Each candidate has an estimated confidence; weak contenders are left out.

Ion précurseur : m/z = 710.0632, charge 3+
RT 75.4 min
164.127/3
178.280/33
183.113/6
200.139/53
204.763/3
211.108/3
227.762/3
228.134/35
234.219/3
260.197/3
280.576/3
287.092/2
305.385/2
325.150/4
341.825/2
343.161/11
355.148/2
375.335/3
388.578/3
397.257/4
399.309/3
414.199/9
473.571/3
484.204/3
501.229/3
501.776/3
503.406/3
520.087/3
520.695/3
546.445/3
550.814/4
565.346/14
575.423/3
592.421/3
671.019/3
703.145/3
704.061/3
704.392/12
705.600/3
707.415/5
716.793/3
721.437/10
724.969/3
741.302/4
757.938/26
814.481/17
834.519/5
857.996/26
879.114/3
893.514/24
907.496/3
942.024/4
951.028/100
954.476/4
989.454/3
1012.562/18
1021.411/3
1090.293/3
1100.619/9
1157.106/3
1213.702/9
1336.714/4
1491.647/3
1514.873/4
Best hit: NLDASITSIIHEIGVPAHIK
Match probability: 99%
Alternatives: nothing close
PTMs: none | Molecular formula: C95H158N26O29 | Calculated mass: 2127.1688 Da | Error: -0.5 ppm | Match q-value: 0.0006 | From protein: Stage 0 sporulation protein A (spo0A, P06534) | Position in protein: 152-171 | Species: Bacillus subtilis | Observed mass: 2127.168 Da
Assignments: a2 at 200.139 | b2-NH3 at 211.108 | b2 at 228.134 | y2 at 260.197 | b3-H2O at 325.150 | b3 at 343.161 | y3 at 397.257 | b4 at 414.199 | b5-NH3 at 484.204 | b5 at 501.229 | y10 2+ at 550.814 | y5 at 565.346 | prec-H2O 3+ at 704.061 | prec-NH3 3+ at 704.392 | y13 2+ at 707.415 | y7 at 721.437 | y14 2+ at 757.938 | y15 2+ at 814.481 | y8 at 834.519 | y16 2+ at 857.996 | y17 2+ at 893.514 | y18-H2O 2+ at 942.024 | y18 2+ at 951.028 | y10 at 1100.619 | y11 at 1213.702 | y14 at 1514.873

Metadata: Sample origin: Bacillus subtilis subsp. subtilis str. 168. Sample details: strain: 168; material: cells, soluble proteome; treatment: in-cell crosslinking with DSSO; extract: crosslinked peptides enriched by cation exchange and size exclusion chromatography. Proteins were cut into peptides with trypsin. For these measurements the instrument was Orbitrap Fusion Lumos.